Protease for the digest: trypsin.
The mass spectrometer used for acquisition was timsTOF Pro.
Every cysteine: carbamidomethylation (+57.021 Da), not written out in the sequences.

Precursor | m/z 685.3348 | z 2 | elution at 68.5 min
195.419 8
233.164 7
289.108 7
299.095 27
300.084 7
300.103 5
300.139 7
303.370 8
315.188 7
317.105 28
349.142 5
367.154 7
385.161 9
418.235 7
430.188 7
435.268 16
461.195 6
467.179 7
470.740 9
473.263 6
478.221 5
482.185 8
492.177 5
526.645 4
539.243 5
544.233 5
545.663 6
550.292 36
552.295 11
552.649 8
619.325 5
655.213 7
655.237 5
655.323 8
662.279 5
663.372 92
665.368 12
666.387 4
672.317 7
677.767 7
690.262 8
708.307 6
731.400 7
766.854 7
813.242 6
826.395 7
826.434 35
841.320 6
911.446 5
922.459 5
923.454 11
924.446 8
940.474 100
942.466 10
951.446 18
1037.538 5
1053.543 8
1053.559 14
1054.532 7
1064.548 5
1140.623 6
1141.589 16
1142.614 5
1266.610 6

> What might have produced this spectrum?
DNSINYLDFLR, probability 99%

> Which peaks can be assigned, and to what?
y3 +FLR at 435.27 | y4 +D at 550.29 | y5 +L at 663.37 | y6 +Y at 826.43 | y7 +N at 940.47 | y7^2 at 470.74 | y8 +I at 1053.56 | b3 +DNS at 317.11 | b4 +I at 430.19 | b5 +N at 544.23 | y3-NH3 at 418.24 | y7-H2O at 922.46 | y7-NH3 at 923.45 | b3-H2O at 299.10 | b6-NH3 at 690.26 | a3 at 289.11 | int(SINY) at 478.22 | int(YLDF) at 539.24

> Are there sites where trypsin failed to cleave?
None present.

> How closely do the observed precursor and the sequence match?
The error is -9.0 ppm, given a calculated m/z of 685.3410.